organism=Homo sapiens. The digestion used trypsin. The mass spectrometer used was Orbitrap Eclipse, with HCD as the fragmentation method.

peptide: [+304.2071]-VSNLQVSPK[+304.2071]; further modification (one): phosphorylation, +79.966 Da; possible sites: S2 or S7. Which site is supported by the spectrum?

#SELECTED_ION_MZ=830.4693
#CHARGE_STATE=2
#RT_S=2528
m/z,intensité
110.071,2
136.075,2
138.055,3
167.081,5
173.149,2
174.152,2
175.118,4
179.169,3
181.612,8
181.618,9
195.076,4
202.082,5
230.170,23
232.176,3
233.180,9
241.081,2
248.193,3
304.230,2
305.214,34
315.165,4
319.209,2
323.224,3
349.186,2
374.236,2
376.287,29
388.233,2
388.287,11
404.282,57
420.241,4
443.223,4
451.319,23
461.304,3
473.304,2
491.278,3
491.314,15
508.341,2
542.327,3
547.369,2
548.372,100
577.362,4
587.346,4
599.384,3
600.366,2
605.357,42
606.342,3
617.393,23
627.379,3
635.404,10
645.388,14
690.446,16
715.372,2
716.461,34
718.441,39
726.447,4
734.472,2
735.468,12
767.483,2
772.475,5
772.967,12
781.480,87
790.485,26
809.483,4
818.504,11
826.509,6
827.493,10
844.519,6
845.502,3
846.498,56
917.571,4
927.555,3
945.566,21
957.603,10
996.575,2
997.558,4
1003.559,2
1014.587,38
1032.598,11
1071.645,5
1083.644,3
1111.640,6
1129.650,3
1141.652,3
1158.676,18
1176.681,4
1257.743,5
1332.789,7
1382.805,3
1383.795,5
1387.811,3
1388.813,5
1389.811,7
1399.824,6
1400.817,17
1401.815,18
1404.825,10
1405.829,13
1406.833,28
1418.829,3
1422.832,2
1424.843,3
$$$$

S7 fits b3 at 605.357, b4 at 718.441 and b5 at 846.498; the alternative, S2, fails to. S7 bears the modification, and the peptide is [+304.2071]-VSNLQVS[+79.9663]PK[+304.2071].

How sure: confident, 99%
Labelled peaks:
m/z 548.372: y2
m/z 781.480: prec-H3PO4^2
m/z 404.282: b1
m/z 846.498: b5
m/z 605.357: b3
m/z 718.441: b4
m/z 1014.587: b7-H3PO4
m/z 305.214: tag ion
m/z 716.461: y4-H3PO4
m/z 376.287: a1
m/z 617.393: y3-H3PO4
m/z 451.319: y1
m/z 945.566: b6
m/z 1158.676: y8-H3PO4
m/z 690.446: a4
m/z 491.314: b2
m/z 818.504: a5
m/z 957.603: y6-H3PO4
m/z 844.519: y5-H3PO4
m/z 1111.640: b8-H3PO4
m/z 202.082: SN internal
m/z 1071.645: y7-H3PO4
m/z 587.346: b3-H2O
m/z 577.362: a3
m/z 443.223: SNLQ internal
m/z 315.165: SNL internal
m/z 917.571: a6
m/z 927.555: b6-H2O
m/z 473.304: b2-H2O
m/z 715.372: y3